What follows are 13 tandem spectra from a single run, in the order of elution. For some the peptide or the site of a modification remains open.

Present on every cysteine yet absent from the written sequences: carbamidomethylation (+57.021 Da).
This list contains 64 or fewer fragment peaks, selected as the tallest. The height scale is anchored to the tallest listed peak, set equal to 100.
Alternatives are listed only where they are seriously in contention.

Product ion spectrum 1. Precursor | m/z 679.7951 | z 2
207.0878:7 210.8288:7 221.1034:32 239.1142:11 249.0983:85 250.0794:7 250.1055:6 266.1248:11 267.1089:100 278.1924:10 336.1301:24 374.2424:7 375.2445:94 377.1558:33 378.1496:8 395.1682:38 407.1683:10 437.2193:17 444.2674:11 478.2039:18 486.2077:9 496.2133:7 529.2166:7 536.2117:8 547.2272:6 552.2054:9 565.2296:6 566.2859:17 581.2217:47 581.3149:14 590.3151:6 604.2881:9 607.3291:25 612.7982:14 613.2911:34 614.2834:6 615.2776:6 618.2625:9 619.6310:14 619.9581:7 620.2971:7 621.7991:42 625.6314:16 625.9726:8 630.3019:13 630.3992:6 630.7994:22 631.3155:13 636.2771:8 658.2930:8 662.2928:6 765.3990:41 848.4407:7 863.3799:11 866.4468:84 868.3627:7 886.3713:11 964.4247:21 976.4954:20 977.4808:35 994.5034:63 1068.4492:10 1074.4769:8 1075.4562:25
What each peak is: y2 +PR(+6) (278.1924), y3 +P (375.2445), y7 (863.3799), y8 +T (964.4247), y10 2+ +HQ (615.2776), b2 +EH (267.1089), b3 +Q (395.1682), b4 +T (496.2133), y4-H3PO4 (444.2674), y5-H3PO4 (607.3291), y7-H3PO4 (765.3990), y8-H3PO4 (866.4468), y9-H3PO4 (994.5034), y9-H2O (1074.4769), y9-NH3 (1075.4562), y10-H3PO4 2+ (566.2859), b2-H2O (249.0983), b3-H2O (377.1558), b4-H2O (478.2039), b6-H2O (636.2771), b8-H3PO4 (886.3713), b10-NH3 2+ (581.2217), a2 (239.1142), HQ internal (266.1248)
First choice: EHQTSAYS(ph)PPR(+6)
Certainty: 0.98
Not ruled out: n/a
Error: -0.2 ppm
Explained intensity: 61%

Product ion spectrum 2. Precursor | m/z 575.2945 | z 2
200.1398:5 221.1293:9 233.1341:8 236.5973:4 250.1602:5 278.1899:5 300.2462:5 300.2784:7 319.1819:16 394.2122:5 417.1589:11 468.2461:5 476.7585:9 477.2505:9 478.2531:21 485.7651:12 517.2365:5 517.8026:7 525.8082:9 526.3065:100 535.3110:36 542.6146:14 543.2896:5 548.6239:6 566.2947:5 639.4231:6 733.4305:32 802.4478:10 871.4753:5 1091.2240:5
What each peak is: y6 (733.4305), b2 +SR(+6) (250.1602), b3 +S(ph) (417.1589), y7-H3PO4 (802.4478), b2-NH3 (233.1341), b3-H3PO4 (319.1819), b8-H3PO4 (871.4753), prec-H3PO4 2+ (526.3065), prec-H2O 2+ (566.2947)
First choice: SR(+6)S(ph)PLLNDR(+6)
Certainty: 0.65
Not ruled out: other (confidence 0.35)

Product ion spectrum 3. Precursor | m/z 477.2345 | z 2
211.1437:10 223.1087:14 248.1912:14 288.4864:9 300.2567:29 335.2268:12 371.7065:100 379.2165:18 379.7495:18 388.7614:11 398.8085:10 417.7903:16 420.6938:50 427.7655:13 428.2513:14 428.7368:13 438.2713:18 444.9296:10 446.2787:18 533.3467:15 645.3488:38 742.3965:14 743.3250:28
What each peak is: y2 +PK(+4) (248.1912), y3 +S (335.2268), y7 (743.3250), y8 2+ +P (420.6938), b2 +LP (211.1437), y7-H3PO4 (645.3488), y8-H3PO4 (742.3965), y8-H3PO4 2+ (371.7065), prec-H3PO4 2+ (428.2513)
First choice: LPSGS(ph)PSPK(+4)
Certainty: 0.60
Not ruled out: LPSGSPS(ph)PK(+4) (confidence 0.25); LPS(ph)GSPSPK(+4) (confidence 0.10)

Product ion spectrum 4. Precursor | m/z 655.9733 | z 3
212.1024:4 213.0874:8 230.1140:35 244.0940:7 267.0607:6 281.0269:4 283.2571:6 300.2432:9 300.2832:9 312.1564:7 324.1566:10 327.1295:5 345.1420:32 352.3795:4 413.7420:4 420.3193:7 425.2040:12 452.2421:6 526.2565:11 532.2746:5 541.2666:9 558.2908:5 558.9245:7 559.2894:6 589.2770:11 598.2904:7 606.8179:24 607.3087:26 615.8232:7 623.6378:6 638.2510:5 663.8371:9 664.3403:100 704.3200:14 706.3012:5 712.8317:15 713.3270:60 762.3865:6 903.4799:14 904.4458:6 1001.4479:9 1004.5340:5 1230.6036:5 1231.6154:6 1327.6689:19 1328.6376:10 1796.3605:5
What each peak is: y2 +K(+4)K(+4) (283.2571), y3 +H (420.3193), y8 (1001.4479), y12 2+ (713.3270), b2 +TQ (230.1140), b3 +D (345.1420), b5 +PV (541.2666), y8-H3PO4 (903.4799), y8-H3PO4 2+ (452.2421), y9-H3PO4 (1004.5340), y11-H3PO4 (1230.6036), y11-H3PO4 2+ (615.8232), y12-H3PO4 (1327.6689), y12-H3PO4 2+ (664.3403), y12-H2O 2+ (704.3200), y14-H3PO4 2+ (762.3865), b2-H2O (212.1024), b2-NH3 (213.0874), b3-H2O (327.1295), QD internal (244.0940), DPV internal (312.1564), PPE internal (324.1566), PPET internal (425.2040), y11-H3PO4 isotope (1231.6154)
First choice: TQDPVPPETPSDS(ph)DHK(+4)K(+4)
Certainty: 0.50
Not ruled out: TQDPVPPETPS(ph)DSDHK(+4)K(+4) (confidence 0.50)

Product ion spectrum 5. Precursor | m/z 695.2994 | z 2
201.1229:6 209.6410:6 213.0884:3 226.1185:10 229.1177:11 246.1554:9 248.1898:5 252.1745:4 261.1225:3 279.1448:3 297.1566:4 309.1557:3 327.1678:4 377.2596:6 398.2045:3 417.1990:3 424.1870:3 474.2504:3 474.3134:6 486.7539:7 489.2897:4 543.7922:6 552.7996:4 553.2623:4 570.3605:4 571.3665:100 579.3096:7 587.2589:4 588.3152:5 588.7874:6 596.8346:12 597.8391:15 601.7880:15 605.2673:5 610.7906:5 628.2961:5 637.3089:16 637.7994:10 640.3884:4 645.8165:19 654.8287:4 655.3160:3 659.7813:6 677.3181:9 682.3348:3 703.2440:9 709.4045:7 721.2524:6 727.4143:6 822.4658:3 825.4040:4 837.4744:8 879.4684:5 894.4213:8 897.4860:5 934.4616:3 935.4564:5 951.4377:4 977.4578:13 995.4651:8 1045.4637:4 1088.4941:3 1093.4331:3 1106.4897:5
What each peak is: y3 +PVR(+6) (377.2596), y4 +P (474.3134), y5 +P (571.3665), y7 +SS(ph) (825.4040), y9 +TS(ph) (1093.4331), y11 2+ +PQ (659.7813), b3 +APQ (297.1566), b4 +T (398.2045), y6-H3PO4 (640.3884), y7-H3PO4 (727.4143), y8-H3PO4 (894.4213), y9-H3PO4 (995.4651), y11-H3PO4 2+ (610.7906), b3-H2O (279.1448), b7-H3PO4 (721.2524), PQT-H2O internal (309.1557), PQT internal (327.1678)
First choice: APQTS(ph)SS(ph)PPPVR(+6)
Certainty: 0.90
Not ruled out: n/a
Error: +0.6 ppm
Explained intensity: 37%

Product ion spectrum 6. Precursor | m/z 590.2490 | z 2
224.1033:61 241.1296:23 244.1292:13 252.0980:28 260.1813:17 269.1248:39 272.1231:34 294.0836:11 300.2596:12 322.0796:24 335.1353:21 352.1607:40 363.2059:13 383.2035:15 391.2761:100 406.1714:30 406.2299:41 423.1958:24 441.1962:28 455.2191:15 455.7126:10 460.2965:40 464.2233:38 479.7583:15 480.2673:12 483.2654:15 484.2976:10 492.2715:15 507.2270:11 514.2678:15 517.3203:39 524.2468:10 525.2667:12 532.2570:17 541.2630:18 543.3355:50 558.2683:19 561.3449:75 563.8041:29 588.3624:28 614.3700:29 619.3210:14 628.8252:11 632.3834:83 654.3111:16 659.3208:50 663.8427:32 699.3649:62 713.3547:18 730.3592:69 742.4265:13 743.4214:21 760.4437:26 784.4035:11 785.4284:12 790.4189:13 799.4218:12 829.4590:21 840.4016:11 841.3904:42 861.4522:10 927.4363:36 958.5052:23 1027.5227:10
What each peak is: y3 +PIR(+6) (391.2761), y4 +S(ph) (558.2683), y5 +T (659.3208), y6 +A (730.3592), b3 +GPS(ph) (322.0796), y4-H3PO4 (460.2965), y5-H3PO4 (561.3449), y6-H3PO4 (632.3834), y7-H3PO4 (760.4437), y7-H2O (840.4016), y7-NH3 (841.3904), y8-H3PO4 (927.4363), y8-H3PO4 2+ (464.2233), b3-H3PO4 (224.1033), b4-H3PO4 (352.1607), b5-H3PO4 (423.1958), b6-H3PO4 (524.2468), a3 (294.0836), prec-H3PO4 2+ (541.2630)
First choice: GPS(ph)QATS(ph)PIR(+6)
Certainty: 0.99
Not ruled out: n/a
Error: +0.4 ppm
Explained intensity: 45%
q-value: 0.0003

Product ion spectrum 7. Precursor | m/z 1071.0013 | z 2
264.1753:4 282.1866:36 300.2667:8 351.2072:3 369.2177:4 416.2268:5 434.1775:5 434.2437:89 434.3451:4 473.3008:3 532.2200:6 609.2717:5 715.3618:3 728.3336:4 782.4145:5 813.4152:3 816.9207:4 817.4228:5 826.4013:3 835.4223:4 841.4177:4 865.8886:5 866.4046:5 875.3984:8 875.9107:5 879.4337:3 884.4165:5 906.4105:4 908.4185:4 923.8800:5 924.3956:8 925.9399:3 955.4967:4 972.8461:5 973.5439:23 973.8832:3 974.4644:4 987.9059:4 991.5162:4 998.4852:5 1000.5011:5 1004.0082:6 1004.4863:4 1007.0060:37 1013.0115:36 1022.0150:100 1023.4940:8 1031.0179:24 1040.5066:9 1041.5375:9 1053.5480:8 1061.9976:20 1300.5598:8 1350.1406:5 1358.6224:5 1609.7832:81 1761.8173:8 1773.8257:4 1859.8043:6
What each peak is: y2 +TR(+6) (282.1866), y7 (884.4165), y9 +GV (1040.5066), y11 +ME (1300.5598), y14 +PVI (1609.7832), b2 +R(+6)T (264.1753), b3 +S (351.2072), b4 +T(ph) (532.2200), b6 +PV (728.3336), b7 +I (841.4177), b16 (1859.8043), y7-H2O (866.4046), b4-H3PO4 (434.2437), b16-H3PO4 (1761.8173), prec-H3PO4 2+ (1022.0150), prec-H2O 2+ (1061.9976)
First choice: R(+6)TST(ph)PVIMEGVQEETDTR(+6)
Certainty: 0.65
Not ruled out: other (confidence 0.35)

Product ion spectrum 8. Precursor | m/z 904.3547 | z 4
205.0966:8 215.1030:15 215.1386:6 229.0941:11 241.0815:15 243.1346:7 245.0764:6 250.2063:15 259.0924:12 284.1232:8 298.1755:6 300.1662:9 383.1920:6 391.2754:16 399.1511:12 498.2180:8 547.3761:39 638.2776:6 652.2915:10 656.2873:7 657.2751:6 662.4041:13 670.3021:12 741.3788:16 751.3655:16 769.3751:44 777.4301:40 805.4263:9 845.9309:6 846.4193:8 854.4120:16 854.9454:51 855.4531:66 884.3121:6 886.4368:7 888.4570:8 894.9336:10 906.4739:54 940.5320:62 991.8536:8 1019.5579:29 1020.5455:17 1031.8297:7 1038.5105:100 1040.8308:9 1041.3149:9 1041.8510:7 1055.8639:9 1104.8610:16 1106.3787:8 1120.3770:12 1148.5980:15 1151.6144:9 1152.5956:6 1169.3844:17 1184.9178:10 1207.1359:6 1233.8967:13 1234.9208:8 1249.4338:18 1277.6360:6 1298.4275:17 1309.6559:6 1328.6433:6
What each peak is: y2 +VK(+4) (250.2063), y5 +PTV (547.3761), y6 +D (662.4041), y7 +D (777.4301), y8 +E (906.4739), y9 +L (1019.5579), y10 +E (1148.5980), y11 +E (1277.6360), b2 +VD (215.1030), b17 2+ (1040.8308), b18 2+ +Q (1104.8610), b19 2+ +E (1169.3844), b20 2+ +E (1233.8967), b21 2+ +E (1298.4275), y8-H2O (888.4570), b17-H3PO4 2+ (991.8536), b17-H2O 2+ (1031.8297), b18-H3PO4 2+ (1055.8639), b20-H3PO4 2+ (1184.9178), b21-H3PO4 2+ (1249.4338), PTV internal (298.1755)
First choice: VDEEDS(ph)DEESHHDEMSEQEEELEDDPTVVK(+4)
Certainty: 0.35
Not ruled out: VDEEDSDEES(ph)HHDEMSEQEEELEDDPTVVK(+4) (confidence 0.30); VDEEDSDEESHHDEMS(ph)EQEEELEDDPTVVK(+4) (confidence 0.20)

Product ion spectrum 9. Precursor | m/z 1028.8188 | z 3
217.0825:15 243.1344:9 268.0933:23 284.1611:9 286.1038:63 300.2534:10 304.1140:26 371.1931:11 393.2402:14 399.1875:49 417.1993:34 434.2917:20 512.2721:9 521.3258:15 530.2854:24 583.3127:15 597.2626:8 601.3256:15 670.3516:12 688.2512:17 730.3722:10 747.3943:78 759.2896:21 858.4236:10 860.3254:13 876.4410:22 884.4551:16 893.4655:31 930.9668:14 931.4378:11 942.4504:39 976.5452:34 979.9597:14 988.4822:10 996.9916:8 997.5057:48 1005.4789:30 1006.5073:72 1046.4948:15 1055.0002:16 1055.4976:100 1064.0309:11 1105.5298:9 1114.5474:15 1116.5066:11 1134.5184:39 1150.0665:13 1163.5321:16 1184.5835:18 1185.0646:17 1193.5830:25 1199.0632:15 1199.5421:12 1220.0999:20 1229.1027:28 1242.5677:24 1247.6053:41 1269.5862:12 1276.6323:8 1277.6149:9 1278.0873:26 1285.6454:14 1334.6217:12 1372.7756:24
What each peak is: y4 (434.2917), y5 +S (521.3258), y9 (976.5452), y12 +PHR(+6) (1372.7756), y16 2+ (942.4504), y18 2+ +PE (1055.4976), y20 2+ +TD (1163.5321), y21 2+ +A (1199.0632), y22 2+ +S (1242.5677), y23 2+ +A (1278.0873), y24 2+ +L (1334.6217), b2 +DT (217.0825), b3 +S (304.1140), b4 +L (417.1993), b5 +L (530.2854), b6 +A (601.3256), y16-H3PO4 2+ (893.4655), y18-H3PO4 2+ (1006.5073), y18-H2O 2+ (1046.4948), y19-H3PO4 2+ (1064.0309), y20-H3PO4 2+ (1114.5474), y21-H3PO4 2+ (1150.0665), y22-H3PO4 2+ (1193.5830), y23-H3PO4 2+ (1229.1027), y23-NH3 2+ (1269.5862), y24-H3PO4 2+ (1285.6454), b3-H2O (286.1038), b4-H2O (399.1875), b5-H2O (512.2721), b6-H2O (583.3127), VSP internal (284.1611), SPVS internal (371.1931)
First choice: DTSLLASATDPEPCSS(ph)PHR(+6)PQMVSPVSK(+4)
Certainty: 0.85
Not ruled out: DTSLLASATDPEPCS(ph)SPHR(+6)PQMVSPVSK(+4) (confidence 0.15)
Error: +0.2 ppm
Explained intensity: 58%

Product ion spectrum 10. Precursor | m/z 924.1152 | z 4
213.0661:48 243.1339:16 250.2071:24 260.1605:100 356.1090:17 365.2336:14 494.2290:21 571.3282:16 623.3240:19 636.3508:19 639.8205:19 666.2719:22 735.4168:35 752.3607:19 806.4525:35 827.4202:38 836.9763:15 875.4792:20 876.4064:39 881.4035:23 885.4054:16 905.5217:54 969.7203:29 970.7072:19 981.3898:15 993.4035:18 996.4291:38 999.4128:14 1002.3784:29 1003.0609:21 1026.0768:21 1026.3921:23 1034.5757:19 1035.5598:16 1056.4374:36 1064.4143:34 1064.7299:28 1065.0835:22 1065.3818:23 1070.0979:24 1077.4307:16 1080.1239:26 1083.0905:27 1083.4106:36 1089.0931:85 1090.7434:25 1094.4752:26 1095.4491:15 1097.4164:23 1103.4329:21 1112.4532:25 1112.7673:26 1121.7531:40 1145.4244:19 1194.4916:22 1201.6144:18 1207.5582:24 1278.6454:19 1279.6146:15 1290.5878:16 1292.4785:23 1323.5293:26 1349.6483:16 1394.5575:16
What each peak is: y2 +LQ (260.1605), b4 (494.2290), b6 +GD (666.2719), b9 +EEG (981.3898), b10 +L (1094.4752), b11 +L (1207.5582), b25 3+ (1002.3784), b26 3+ +A (1026.0768), b27 3+ +D (1064.4143), b29 3+ +DG (1121.7531), b30 3+ +A (1145.4244), y2-NH3 (243.1339), b10-NH3 (1077.4307), b12-H3PO4 (1290.5878), b19-H3PO4 2+ (1112.4532)
First choice: TR(+6)DDGDEEGLLT(ph)HS(ph)EEELEHSQDTDADDGALQ
Certainty: 0.60
Not ruled out: TR(+6)DDGDEEGLLTHS(ph)EEELEHS(ph)QDTDADDGALQ (confidence 0.10); TR(+6)DDGDEEGLLT(ph)HSEEELEHS(ph)QDTDADDGALQ (confidence 0.05); TR(+6)DDGDEEGLLTHS(ph)EEELEHSQDT(ph)DADDGALQ (confidence 0.05); other (confidence 0.20)

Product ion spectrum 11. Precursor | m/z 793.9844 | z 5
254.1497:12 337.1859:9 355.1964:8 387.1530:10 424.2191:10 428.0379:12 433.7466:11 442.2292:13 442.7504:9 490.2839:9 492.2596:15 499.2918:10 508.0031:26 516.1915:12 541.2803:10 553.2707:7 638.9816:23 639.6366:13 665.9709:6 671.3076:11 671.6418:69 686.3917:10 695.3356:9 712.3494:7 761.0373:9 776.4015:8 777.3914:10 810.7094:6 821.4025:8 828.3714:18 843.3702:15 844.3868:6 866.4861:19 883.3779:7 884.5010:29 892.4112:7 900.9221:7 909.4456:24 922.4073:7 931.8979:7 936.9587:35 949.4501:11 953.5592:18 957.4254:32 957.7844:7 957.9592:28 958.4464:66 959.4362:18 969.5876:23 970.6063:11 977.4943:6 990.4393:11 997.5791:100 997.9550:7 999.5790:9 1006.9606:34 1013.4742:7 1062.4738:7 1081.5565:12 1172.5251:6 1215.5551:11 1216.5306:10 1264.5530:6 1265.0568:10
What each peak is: y4 (492.2596), y6 2+ +NS(ph) (387.1530), y14 2+ (844.3868), y17 2+ +PPM (1006.9606), y17 3+ (671.6418), y22 2+ (1264.5530), y22 3+ (843.3702), y27 3+ (990.4393), b6 (686.3917), b8 2+ +PT (442.7504), b9 +I (997.5791), b9 2+ (499.2918), b19 2+ (977.4943), y16-H3PO4 2+ (909.4456), y17-H2O 2+ (997.9550), y18-H2O 2+ (1062.4738), y22-H3PO4 2+ (1215.5551), b8-H2O (866.4861), b8-H2O 2+ (433.7466), b9-H2O 2+ (490.2839), a9 (969.5876), PGV internal (254.1497), PGVT internal (355.1964), PGVTS internal (442.2292), PSSDE internal (516.1915), y22 2+ isotope (1265.0568)
First choice: TPPR(+6)DLPTIPGVTSPSSDEPPMEASQSHLR(+6)NS(ph)PEDK(+4)
Certainty: 0.70
Not ruled out: TPPR(+6)DLPTIPGVTSPSSDEPPMEASQS(ph)HLR(+6)NSPEDK(+4) (confidence 0.10); TPPR(+6)DLPTIPGVTSPSSDEPPMEAS(ph)QSHLR(+6)NSPEDK(+4) (confidence 0.10)

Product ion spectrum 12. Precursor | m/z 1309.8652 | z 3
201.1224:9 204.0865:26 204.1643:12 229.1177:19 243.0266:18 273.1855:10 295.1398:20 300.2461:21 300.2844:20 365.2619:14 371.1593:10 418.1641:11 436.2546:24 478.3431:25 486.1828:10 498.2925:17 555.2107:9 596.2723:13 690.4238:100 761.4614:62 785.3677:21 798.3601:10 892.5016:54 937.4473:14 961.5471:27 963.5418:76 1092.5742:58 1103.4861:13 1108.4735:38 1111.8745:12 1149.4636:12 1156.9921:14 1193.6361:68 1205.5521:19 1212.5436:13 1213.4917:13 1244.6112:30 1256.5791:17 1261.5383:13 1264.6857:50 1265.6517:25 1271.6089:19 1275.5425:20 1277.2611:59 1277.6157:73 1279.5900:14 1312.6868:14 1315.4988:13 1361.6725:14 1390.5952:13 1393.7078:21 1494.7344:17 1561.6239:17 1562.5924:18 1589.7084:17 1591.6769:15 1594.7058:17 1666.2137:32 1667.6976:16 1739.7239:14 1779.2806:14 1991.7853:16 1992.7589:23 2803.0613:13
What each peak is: y3 +LAR(+6) (365.2619), y4 +I (478.3431), y6 +PD (690.4238), y7 +A (761.4614), y8 +M (892.5016), y9 +A (963.5418), y10 +E (1092.5742), y11 +T (1193.6361), y12 +A (1264.6857), y13 +E (1393.7078), y14 +T (1494.7344), b2 +ID (229.1177), a2 (201.1224)
First choice: IDEPST(ph)PYHSMMGDDEDACSDTEATEAMAPDILAR(+6)
Certainty: 0.30
Not ruled out: IDEPS(ph)TPYHSMMGDDEDACSDTEATEAMAPDILAR(+6) (confidence 0.25); IDEPSTPYHSMMGDDEDACS(ph)DTEATEAMAPDILAR(+6) (confidence 0.20); IDEPSTPYHS(ph)MMGDDEDACSDTEATEAMAPDILAR(+6) (confidence 0.10)

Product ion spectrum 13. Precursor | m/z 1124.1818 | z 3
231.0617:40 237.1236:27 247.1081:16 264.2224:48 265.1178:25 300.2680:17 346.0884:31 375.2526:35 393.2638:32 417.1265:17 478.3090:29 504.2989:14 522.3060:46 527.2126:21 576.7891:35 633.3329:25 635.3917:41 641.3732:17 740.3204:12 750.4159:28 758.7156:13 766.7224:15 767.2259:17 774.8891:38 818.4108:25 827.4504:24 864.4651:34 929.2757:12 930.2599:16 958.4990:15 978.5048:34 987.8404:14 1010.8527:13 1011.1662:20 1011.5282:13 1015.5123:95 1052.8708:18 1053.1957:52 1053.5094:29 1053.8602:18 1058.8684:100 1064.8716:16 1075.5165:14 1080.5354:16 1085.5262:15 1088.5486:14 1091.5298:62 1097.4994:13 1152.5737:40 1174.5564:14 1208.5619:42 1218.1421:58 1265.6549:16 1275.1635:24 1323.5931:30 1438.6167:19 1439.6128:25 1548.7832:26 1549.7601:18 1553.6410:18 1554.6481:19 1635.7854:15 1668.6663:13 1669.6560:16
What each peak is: y4 (478.3090), y5 +Y (641.3732), y6 +W (827.4504), y7 +M (958.4990), y8 +G (1015.5123), y9 +H (1152.5737), y9 2+ (576.7891), y10 +L (1265.6549), y10 2+ (633.3329), y13 +PAD (1548.7832), y13 2+ (774.8891), y14 +S (1635.7854), y14 2+ (818.4108), y19 2+ (1088.5486), y21 2+ +PR(+6) (1218.1421), y22 2+ +N (1275.1635), b25-NH3 2+ (1438.6167), prec-H3PO4 3+ (1091.5298)
First choice: S(ph)GSTES(ph)LNPR(+6)PQTTISPADLHGMWYPTVR(+6)
Certainty: 0.25
Not ruled out: S(ph)GS(ph)TESLNPR(+6)PQTTISPADLHGMWYPTVR(+6) (confidence 0.20); S(ph)GST(ph)ESLNPR(+6)PQTTISPADLHGMWYPTVR(+6) (confidence 0.15); SGS(ph)TES(ph)LNPR(+6)PQTTISPADLHGMWYPTVR(+6) (confidence 0.10); other (confidence 0.30)

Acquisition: Species sampled: Homo sapiens. Experimental condition: strain: Jurkat (CD22BBz CAR clone) co-incubated with NALM6; material: cells; time: 15 min co-incubation; extract: phosphopeptides (TiO2 and Fe-NTA enrichment); fraction: high pH fraction 5. Cleaved with trypsin. MS/MS on Q Exactive HF-X, fragmentation by HCD.